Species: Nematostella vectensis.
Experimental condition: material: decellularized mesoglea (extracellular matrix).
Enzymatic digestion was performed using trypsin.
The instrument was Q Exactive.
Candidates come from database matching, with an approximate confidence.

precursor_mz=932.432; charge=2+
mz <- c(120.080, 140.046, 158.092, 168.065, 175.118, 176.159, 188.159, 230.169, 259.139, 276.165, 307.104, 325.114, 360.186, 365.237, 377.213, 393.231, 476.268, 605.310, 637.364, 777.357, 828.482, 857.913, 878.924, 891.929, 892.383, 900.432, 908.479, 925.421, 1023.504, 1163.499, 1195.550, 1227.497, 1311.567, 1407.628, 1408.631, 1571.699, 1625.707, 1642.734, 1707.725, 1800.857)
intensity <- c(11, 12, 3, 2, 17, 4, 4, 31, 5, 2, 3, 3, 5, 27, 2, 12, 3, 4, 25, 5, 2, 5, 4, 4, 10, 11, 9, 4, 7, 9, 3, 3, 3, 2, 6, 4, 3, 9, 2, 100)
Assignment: (+229.16)-YM(+15.99)EGDDVGDFITTR
Assignment confidence: 99%
Close rivals: -
Calculated mass: 1862.8559 Da | Matched intensity: 54% | Bond coverage: 8 of 13 | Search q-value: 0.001 | Observed mass: 1862.849 Da | Order not fixed by the main ion series: M2-E3, G4-D5, V7-D9, F10-I11
Fragment matches:
120.080  Imm-F
158.092  y1-NH3
175.118  y1
230.169  intact tag
259.139  y2-NH3
276.165  y2
360.186  y3-NH3
365.237  a1
377.213  y3
393.231  b1
476.268  b2-CH4SO
605.310  b3-CH4SO
637.364  y5
777.357  b5-CH4SO
892.383  b6-CH4SO
900.432  parent-CH4SO++
908.479  y8
1023.504  y9
1163.499  b9-CH4SO
1195.550  y11
1227.497  b9
1407.628  y13-CH4SO